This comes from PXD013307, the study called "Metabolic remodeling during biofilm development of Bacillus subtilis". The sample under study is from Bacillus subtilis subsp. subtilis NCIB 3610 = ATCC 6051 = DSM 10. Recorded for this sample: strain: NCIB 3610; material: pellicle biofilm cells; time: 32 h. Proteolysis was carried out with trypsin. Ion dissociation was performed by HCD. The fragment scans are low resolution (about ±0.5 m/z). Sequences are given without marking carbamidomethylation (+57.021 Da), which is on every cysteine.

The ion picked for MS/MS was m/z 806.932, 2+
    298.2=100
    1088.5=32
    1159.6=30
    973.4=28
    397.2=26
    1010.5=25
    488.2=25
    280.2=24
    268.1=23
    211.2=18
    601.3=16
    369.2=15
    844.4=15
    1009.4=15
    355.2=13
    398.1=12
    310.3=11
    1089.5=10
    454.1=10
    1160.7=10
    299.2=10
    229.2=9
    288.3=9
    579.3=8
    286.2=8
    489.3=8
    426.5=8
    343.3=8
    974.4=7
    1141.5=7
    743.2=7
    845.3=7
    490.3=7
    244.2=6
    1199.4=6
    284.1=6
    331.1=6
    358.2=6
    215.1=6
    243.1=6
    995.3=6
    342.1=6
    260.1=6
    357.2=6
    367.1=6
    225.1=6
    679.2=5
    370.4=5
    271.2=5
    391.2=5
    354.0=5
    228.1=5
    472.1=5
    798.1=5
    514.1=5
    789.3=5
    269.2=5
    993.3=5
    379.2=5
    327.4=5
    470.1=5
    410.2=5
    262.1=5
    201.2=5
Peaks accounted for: b3 298.2, y9 1088.5, y10 1159.6, y8 973.4, b4 397.2, y4 488.2, b3-H2O 280.2, y5 601.3, a4 369.2, y7 844.4, y9 iso1 1089.5, b5 454.1, y10 iso1 1160.7, y2 288.3, y4 iso1 489.3, y8 iso1 974.4, y10-H2O 1141.5, y7 iso1 845.3, b10-NH3 995.3, y2-NH3 271.2, b4-H2O 379.2
Peptide: SPIVGADENELSLIR, probability 0.99
Modifications: none
Protein: ATP-dependent helicase/nuclease subunit A (addA, P23478)
Observed mass: 1611.849 Da
Order not fixed by the main ion series: S1-I3, N9-E10, S12-L13, I14-R15